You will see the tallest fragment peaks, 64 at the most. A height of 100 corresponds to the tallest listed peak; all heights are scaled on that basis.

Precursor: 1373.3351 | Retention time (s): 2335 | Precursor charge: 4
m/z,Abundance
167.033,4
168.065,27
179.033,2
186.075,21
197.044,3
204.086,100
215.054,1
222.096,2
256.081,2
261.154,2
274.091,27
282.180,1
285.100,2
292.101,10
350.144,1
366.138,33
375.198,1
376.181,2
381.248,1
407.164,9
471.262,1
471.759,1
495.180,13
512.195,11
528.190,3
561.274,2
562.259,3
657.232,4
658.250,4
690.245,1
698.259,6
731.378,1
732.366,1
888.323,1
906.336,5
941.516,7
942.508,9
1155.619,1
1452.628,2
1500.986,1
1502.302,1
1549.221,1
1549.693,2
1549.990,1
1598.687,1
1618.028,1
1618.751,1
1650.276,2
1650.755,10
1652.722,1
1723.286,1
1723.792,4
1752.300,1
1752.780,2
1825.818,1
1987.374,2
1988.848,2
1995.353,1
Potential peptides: no confident match
Observed mass: 5489.311 Da

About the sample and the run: The peptides result from digestion with trypsin. The method of fragmentation was HCD.